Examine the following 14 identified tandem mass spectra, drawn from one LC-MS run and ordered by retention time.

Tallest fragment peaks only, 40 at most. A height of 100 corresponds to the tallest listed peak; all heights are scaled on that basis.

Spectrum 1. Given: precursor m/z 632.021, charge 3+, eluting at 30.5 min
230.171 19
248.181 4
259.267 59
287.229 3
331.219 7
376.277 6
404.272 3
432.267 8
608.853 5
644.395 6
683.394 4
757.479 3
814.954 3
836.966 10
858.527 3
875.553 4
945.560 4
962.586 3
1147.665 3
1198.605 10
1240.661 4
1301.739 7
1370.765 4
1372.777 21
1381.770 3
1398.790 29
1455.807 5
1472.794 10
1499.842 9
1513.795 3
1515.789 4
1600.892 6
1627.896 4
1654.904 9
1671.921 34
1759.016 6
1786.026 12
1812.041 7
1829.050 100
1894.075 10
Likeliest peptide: [TMT6plex]-TTPM[Oxidation]ANASTIERK[TMT6plex]
Confidence: fairly confident
Other candidates: none
Formula: C74[13C]8H142N20[15N]2O26S
Taxon: Bacillus subtilis
Neutral mass: 1893.041 Da
Peak annotations:
y1 +K[TMT6plex]: 376.277
y5: 875.553
y6 +S: 962.586
y8 +NA: 1147.665
b1 +[TMT6plex]-T: 331.219
b2 +T: 432.267
y3-NH3: 644.395
y4-NH3: 757.479
y5-NH3: 858.527
y6-NH3: 945.560
y10-CH4SO: 1301.739
y11-CH4SO: 1398.790
y12-CH4SO: 1499.842
b5-CH4SO: 683.394
a2: 404.272
tag ion: 230.171

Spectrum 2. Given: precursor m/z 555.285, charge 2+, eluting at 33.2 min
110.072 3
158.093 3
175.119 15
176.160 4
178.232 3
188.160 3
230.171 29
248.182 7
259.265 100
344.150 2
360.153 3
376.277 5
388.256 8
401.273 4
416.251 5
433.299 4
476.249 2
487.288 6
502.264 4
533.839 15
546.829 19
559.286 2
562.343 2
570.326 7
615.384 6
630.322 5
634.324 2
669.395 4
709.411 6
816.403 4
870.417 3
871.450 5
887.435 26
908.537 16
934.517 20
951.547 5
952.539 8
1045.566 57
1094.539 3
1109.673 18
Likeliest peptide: [TMT6plex]-WAM[Oxidation]VSDR
Confidence: fairly confident
Other candidates: none
Formula: C45[13C]4H77N12[15N]O14S
Taxon: Bacillus subtilis
Neutral mass: 1108.555 Da
Peak annotations:
y1 +R: 175.119
y4 +VSD: 476.249
b1 +[TMT6plex]-W: 416.251
b2 +A: 487.288
b3 +M[Oxidation]: 634.324
y1-NH3: 158.093
y3-NH3: 360.153
y5-CH4SO: 559.286
y6-CH4SO: 630.322
b3-CH4SO: 570.326
b4-CH4SO: 669.395
b6-CH4SO: 871.450
a1: 388.256
tag ion: 230.171

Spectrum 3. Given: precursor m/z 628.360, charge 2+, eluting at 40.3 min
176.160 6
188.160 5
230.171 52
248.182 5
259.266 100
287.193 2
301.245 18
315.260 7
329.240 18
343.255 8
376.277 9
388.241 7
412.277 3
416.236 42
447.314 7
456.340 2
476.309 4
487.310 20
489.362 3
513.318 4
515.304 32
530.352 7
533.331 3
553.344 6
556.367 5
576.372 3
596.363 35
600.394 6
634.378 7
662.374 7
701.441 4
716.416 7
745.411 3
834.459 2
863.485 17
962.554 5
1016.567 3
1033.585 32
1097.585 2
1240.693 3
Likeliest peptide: [TMT6plex]-VFGEM[Oxidation]AK[TMT6plex]
Confidence: fairly confident
Other candidates: none
Formula: C51[13C]8H96N10[15N]2O15S
Taxon: Bacillus subtilis
Neutral mass: 1254.705 Da
Peak annotations:
y1 +K[TMT6plex]: 376.277
y2 +A: 447.314
b1 +[TMT6plex]-V: 329.240
b2 +F: 476.309
b3 +G: 533.331
b4 +E: 662.374
y3-CH4SO: 530.352
y5-CH4SO: 716.416
y6-CH4SO: 863.485
b5-CH4SO: 745.411
a1: 301.245
a4: 634.378
p-CH4SO^2: 596.363
tag ion: 230.171

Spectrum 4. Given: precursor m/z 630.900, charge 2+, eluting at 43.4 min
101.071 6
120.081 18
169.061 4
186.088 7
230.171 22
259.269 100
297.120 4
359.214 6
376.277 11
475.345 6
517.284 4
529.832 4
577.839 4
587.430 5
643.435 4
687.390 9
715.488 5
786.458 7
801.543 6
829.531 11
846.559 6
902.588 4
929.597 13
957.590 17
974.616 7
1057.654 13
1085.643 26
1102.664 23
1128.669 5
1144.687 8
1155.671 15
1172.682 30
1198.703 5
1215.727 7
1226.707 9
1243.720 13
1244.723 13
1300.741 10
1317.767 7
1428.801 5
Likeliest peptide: [TMT6plex]-ETGLGVVK[TMT6plex]
Confidence: fairly confident
Other candidates: none
Formula: C51[13C]8H103N11[15N]2O16
Taxon: Bacillus subtilis
Neutral mass: 1259.785 Da
Peak annotations:
y1 +K[TMT6plex]: 376.277
y2 +V: 475.345
y6: 801.543
y7 +T: 902.588
b1 +[TMT6plex]-E: 359.214
b3 +TG: 517.284
b5 +LG: 687.390
b6 +V: 786.458
tag ion: 230.171

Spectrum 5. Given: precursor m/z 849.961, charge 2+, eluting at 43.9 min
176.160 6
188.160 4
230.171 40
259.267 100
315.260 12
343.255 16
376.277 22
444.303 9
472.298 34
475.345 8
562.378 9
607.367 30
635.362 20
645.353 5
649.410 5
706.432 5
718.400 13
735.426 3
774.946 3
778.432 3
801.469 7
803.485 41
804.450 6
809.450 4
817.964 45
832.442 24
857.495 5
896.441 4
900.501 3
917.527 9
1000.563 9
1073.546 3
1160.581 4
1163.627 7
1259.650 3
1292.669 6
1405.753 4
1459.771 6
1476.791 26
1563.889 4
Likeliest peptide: [TMT6plex]-LEYM[Oxidation]NPGSSVK[TMT6plex]
Confidence: confident
Other candidates: none
Formula: C69[13C]8H125N15[15N]2O23S
Taxon: Bacillus subtilis
Neutral mass: 1697.907 Da
Peak annotations:
y1 +K[TMT6plex]: 376.277
y2 +V: 475.345
y3 +S: 562.378
y4 +S: 649.410
y5 +G: 706.432
y6 +P: 803.485
y7 +N: 917.527
b1 +[TMT6plex]-L: 343.255
b2 +E: 472.298
b3 +Y: 635.362
b5 +M[Oxidation]N: 896.441
y7-NH3: 900.501
y8-CH4SO: 1000.563
y9-CH4SO: 1163.627
y10-CH4SO: 1292.669
b4-CH4SO: 718.400
b5-CH4SO: 832.442
b8-CH4SO: 1073.546
b9-CH4SO: 1160.581
b10-CH4SO: 1259.650
a1: 315.260
a2: 444.303
a3: 607.367
p-CH4SO^2: 817.964
tag ion: 230.171

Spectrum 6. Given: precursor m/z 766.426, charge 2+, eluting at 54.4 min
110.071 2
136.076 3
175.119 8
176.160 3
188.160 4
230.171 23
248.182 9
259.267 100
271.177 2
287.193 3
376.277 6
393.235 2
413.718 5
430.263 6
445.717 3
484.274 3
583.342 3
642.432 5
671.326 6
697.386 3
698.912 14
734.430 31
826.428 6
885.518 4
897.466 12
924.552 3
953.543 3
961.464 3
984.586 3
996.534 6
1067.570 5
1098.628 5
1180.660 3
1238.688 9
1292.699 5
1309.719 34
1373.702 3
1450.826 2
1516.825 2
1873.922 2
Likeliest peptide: [TMT6plex]-GM[Oxidation]NVNEAVALIR
Confidence: fairly confident
Other candidates: none
Formula: C62[13C]4H115N18[15N]O20S
Taxon: Bacillus subtilis
Neutral mass: 1530.837 Da
Peak annotations:
y1 +R: 175.119
y6: 642.432
y8 +NE: 885.518
y9 +V: 984.586
y10 +N: 1098.628
b1 +[TMT6plex]-G: 287.193
b7: 961.464
y2-NH3: 271.177
b3-CH4SO: 484.274
b4-CH4SO: 583.342
b5-CH4SO: 697.386
b6-CH4SO: 826.428
b7-CH4SO: 897.466
b8-CH4SO: 996.534
b9-CH4SO: 1067.570
b10-CH4SO: 1180.660
p-CH4SO^2: 734.430
tag ion: 230.171

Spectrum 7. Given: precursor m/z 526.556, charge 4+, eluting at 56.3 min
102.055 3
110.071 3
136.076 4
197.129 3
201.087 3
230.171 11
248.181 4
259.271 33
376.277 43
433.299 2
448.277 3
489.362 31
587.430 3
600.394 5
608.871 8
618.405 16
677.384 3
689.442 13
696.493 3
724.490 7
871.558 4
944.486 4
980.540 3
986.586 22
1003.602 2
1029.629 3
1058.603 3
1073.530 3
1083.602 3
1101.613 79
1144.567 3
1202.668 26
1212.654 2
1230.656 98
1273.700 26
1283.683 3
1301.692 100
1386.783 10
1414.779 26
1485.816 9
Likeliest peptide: [TMT6plex]-K[TMT6plex]HFDDEALAELK[TMT6plex]
Confidence: confident
Other candidates: none
Formula: C87[13C]12H158N19[15N]3O27
Taxon: Bacillus subtilis
Neutral mass: 2102.195 Da
Peak annotations:
y1 +K[TMT6plex]: 376.277
y2 +L: 489.362
y3 +E: 618.405
y4 +A: 689.442
b1 +[TMT6plex]-K[TMT6plex]: 587.430
b2 +H: 724.490
b3 +F: 871.558
b4 +D: 986.586
b5 +D: 1101.613
b6 +E: 1230.656
b7 +A: 1301.692
b8 +L: 1414.779
b9 +A: 1485.816
y3-H2O: 600.394
b5-H2O: 1083.602
b6-H2O: 1212.654
b7-H2O: 1283.683
a2: 696.493
a6: 1202.668
a7: 1273.700
a8: 1386.783
int(EA): 201.087
immonium E: 102.055
immonium H: 110.071
tag ion: 230.171

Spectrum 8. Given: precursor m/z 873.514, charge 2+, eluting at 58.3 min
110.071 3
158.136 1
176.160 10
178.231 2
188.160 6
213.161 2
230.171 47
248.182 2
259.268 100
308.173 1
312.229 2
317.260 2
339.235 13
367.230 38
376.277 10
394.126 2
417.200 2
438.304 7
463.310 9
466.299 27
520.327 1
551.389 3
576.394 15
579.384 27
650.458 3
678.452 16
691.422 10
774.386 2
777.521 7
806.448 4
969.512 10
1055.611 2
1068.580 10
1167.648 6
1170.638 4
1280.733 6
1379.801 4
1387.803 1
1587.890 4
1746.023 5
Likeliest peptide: [TMT6plex]-HVLVVYDDLSK[TMT6plex]
Confidence: confident
Other candidates: none
Formula: C75[13C]8H134N16[15N]2O22
Taxon: Bacillus subtilis
Neutral mass: 1745.013 Da
Peak annotations:
y1 +K[TMT6plex]: 376.277
y2 +S: 463.310
y3 +L: 576.394
y4 +D: 691.422
y5 +D: 806.448
y6 +Y: 969.512
y7 +V: 1068.580
y8 +V: 1167.648
y9 +L: 1280.733
y10 +V: 1379.801
b1 +[TMT6plex]-H: 367.230
b2 +V: 466.299
b3 +L: 579.384
b4 +V: 678.452
b5 +V: 777.521
b7 +YD: 1055.611
b8 +D: 1170.638
a1: 339.235
a2: 438.304
a3: 551.389
a4: 650.458
p: 1746.023
int(VL): 213.161
int(VLV): 312.229
int(YDD): 394.126
immonium H: 110.071
tag ion: 230.171

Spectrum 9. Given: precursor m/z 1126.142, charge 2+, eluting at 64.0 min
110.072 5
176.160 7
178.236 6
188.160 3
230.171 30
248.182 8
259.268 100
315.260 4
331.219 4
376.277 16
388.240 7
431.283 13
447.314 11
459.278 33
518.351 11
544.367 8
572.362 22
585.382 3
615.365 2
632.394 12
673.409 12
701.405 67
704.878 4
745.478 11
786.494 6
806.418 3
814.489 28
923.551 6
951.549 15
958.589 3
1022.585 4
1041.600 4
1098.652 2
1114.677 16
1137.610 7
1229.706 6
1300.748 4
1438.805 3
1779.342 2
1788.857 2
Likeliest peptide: [TMT6plex]-TGAIEIHADGVNVLNAAK[TMT6plex]
Confidence: confident
Other candidates: none
Formula: C93[13C]8H169N25[15N]2O30
Taxon: Bacillus subtilis
Neutral mass: 2250.269 Da
Peak annotations:
y1 +K[TMT6plex]: 376.277
y2 +A: 447.314
y3 +A: 518.351
y4 +N: 632.394
y5 +L: 745.478
y7 +NV: 958.589
y9 +GV: 1114.677
y10 +D: 1229.706
y11 +A: 1300.748
b1 +[TMT6plex]-T: 331.219
b2 +G: 388.240
b3 +A: 459.278
b4 +I: 572.362
b5 +E: 701.405
b6 +I: 814.489
b7 +H: 951.549
b8 +A: 1022.585
b9 +D: 1137.610
a3: 431.283
a4: 544.367
a5: 673.409
a6: 786.494
a7: 923.551
immonium H: 110.072
tag ion: 230.171

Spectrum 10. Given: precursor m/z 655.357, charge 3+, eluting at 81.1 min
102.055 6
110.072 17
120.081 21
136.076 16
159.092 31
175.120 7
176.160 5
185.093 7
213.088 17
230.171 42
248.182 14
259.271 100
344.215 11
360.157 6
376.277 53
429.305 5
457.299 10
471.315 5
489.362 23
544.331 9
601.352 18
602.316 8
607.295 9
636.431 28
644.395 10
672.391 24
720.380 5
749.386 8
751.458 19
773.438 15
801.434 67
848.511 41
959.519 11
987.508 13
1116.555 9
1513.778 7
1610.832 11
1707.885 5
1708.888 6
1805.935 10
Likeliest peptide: [TMT6plex]-NISGAEWEPDFLK[TMT6plex]
Confidence: confident
Other candidates: none
Formula: C85[13C]8H140N18[15N]2O26
Taxon: Bacillus subtilis
Neutral mass: 1963.049 Da
Peak annotations:
y1 +K[TMT6plex]: 376.277
y2 +L: 489.362
y3 +F: 636.431
y4 +D: 751.458
y5 +P: 848.511
b1 +[TMT6plex]-N: 344.215
b2 +I: 457.299
b3 +S: 544.331
b4 +G: 601.352
b5 +A: 672.391
b6 +E: 801.434
b7 +W: 987.508
b8 +E: 1116.555
a2: 429.305
a5: 644.395
a6: 773.438
a7: 959.519
int(PD-CO): 185.093
int(PD): 213.088
int(PDF): 360.157
immonium E: 102.055
immonium F: 120.081
immonium W: 159.092
tag ion: 230.171

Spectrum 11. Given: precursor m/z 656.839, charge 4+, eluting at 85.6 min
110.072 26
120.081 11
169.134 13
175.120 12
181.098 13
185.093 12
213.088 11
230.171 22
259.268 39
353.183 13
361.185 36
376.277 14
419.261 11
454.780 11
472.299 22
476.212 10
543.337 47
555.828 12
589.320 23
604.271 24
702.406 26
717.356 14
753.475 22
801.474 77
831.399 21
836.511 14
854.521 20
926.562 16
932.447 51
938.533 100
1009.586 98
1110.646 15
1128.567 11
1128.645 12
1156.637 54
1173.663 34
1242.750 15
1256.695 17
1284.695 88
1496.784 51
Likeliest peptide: [TMT6plex]-FPDLVHAFQPDPVTNIQDGER
Confidence: confident
Other candidates: none
Formula: C115[13C]4H179N30[15N]O36
Taxon: Bacillus subtilis
Neutral mass: 2623.327 Da
Peak annotations:
y1 +R: 175.120
y3 +GE: 361.185
y3^2: 181.098
y4 +D: 476.212
y5 +Q: 604.271
y6 +I: 717.356
y7 +N: 831.399
y8 +T: 932.447
y10 +PV: 1128.567
b3 +[TMT6plex]-FPD: 589.320
b4 +L: 702.406
b5 +V: 801.474
b6 +H: 938.533
b8 +AF: 1156.637
b9 +Q: 1284.695
b11 +PD: 1496.784
a8: 1128.645
a9: 1256.695
int(PD-CO): 185.093
int(PD): 213.088
immonium H: 110.072
immonium F: 120.081
tag ion: 230.171

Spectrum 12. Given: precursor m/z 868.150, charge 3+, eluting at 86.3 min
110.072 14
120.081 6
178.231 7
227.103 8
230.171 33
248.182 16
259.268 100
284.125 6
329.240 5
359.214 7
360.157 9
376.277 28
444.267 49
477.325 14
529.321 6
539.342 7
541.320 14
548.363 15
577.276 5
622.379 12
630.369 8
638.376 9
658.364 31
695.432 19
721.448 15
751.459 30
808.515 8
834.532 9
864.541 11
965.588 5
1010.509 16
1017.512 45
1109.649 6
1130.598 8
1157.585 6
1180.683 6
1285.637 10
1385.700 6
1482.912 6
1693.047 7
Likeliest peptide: [TMT6plex]-VDPPILTGSAPEGTTELFATK[TMT6plex]
Confidence: confident
Other candidates: none
Formula: C112[13C]8H194N24[15N]2O37
Taxon: Bacillus subtilis
Neutral mass: 2601.428 Da
Peak annotations:
y1 +K[TMT6plex]: 376.277
y2 +T: 477.325
y3 +A: 548.363
y4 +F: 695.432
y5 +L: 808.515
b1 +[TMT6plex]-V: 329.240
b2 +D: 444.267
b3 +P: 541.320
b4 +P: 638.376
b5 +I: 751.459
b6 +L: 864.541
b7 +T: 965.588
b9 +GS: 1109.649
b10 +A: 1180.683
int(PEG): 284.125
immonium F: 120.081
tag ion: 230.171

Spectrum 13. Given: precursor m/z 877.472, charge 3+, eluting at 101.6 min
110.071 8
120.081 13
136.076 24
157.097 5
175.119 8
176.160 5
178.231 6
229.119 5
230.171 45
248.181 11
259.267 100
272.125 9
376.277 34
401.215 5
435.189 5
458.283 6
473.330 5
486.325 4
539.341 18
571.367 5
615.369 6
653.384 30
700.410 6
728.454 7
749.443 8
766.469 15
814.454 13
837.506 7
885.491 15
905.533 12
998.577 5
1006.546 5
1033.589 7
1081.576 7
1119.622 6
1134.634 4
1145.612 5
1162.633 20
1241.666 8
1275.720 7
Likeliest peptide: [TMT6plex]-EVLENALIDYPGTLLFVSHDR
Confidence: fairly confident
Other candidates: none
Formula: C117[13C]4H189N28[15N]O36
Taxon: Bacillus subtilis
Neutral mass: 2629.394 Da
Peak annotations:
y1 +R: 175.119
y11: 1241.666
b2 +[TMT6plex]-EV: 458.283
b3 +L: 571.367
b4 +E: 700.410
b5 +N: 814.454
b6 +A: 885.491
b7 +L: 998.577
b19-NH3^2: 1162.633
immonium H: 110.071
immonium F: 120.081
immonium Y: 136.076
tag ion: 230.171

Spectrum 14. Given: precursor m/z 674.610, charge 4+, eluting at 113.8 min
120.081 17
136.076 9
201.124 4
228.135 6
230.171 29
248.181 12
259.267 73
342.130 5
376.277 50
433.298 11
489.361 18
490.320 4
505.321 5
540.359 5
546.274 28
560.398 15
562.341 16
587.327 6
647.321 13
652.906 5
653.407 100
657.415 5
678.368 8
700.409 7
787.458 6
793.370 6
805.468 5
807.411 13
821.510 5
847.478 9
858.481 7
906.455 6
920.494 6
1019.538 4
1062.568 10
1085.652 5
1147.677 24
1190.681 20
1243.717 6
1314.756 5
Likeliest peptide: [TMT6plex]-YGLDEIPEDIAELFDAIGEK[TMT6plex]
Confidence: fairly confident
Other candidates: none
Formula: C117[13C]8H193N23[15N]2O40
Taxon: Bacillus subtilis
Neutral mass: 2694.411 Da
Peak annotations:
y1 +K[TMT6plex]: 376.277
y2 +E: 505.321
y3 +G: 562.341
b4: 678.368
b5 +E: 807.411
b6 +I: 920.494
y4-H2O: 657.415
int(PED): 342.130
immonium F: 120.081
immonium Y: 136.076
tag ion: 230.171

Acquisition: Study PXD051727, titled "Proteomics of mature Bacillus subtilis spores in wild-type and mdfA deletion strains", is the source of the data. The sample material stems from Bacillus subtilis PY79. enzyme=trypsin. Measurements were performed with Orbitrap Fusion as the instrument.